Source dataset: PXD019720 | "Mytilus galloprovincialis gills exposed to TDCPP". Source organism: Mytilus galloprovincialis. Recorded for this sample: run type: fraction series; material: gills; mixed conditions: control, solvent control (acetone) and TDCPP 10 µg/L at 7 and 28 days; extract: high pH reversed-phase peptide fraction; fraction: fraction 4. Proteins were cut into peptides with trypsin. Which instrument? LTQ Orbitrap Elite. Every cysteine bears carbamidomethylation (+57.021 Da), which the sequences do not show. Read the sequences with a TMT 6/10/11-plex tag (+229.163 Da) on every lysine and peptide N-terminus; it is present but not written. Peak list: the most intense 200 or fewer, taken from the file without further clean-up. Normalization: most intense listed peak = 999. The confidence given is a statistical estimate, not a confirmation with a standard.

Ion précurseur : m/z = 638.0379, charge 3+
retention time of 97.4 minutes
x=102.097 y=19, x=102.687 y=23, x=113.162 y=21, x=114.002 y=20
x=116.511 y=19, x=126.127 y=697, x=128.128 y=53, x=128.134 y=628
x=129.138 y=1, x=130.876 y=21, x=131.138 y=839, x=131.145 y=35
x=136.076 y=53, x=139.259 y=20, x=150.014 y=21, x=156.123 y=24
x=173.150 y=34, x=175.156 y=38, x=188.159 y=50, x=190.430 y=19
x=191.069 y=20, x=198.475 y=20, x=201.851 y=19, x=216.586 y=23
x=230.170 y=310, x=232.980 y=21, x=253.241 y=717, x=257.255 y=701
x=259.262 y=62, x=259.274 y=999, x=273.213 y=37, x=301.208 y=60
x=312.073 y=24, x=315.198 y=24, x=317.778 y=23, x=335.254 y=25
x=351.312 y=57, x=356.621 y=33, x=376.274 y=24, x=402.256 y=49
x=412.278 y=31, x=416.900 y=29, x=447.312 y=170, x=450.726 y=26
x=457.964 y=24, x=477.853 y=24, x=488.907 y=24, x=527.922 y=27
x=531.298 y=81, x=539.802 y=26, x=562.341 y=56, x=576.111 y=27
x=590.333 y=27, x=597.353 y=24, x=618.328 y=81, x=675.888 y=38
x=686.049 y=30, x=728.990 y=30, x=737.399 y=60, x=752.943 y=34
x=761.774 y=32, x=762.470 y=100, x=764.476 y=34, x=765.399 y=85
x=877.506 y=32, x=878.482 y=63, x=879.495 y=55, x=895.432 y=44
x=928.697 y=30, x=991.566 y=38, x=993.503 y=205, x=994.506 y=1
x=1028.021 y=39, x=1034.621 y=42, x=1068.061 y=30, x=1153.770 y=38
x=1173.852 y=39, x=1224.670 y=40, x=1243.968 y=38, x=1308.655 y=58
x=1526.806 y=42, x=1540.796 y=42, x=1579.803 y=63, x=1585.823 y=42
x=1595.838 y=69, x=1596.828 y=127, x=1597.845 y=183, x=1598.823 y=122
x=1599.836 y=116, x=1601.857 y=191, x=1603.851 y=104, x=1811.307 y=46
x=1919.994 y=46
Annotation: y1 376.274; y2 447.312; y3 562.341; y5 1034.621; b1 301.208; b2 402.256; b3 531.298; b4 618.328; b5 765.399; b6 878.482; b7 993.503; b8^2+ 675.888; a1 273.213; a4 590.333; a5 737.399; whole tag 230.170; reporter ion 126.127; reporter ion 128.128; reporter ion 128.134; reporter ion 129.138; reporter ion 131.138; reporter ion 131.145; b7 iso1 994.506
Hits:
1. ATESFIDKDAK - high, 99%
Modifications: only the fixed ones
Monoisotopic mass: 1911.0922 Da
Share of listed intensity explained: 41%
Cleavages seen: 10 of 10
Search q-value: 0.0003
From protein: Major vault protein (MGAL_10B032723, A0A8B6C603)
Location: 388-398
Organism: Mytilus galloprovincialis
Precursor neutral mass: 1911.092 Da
Stretches of unproven order: none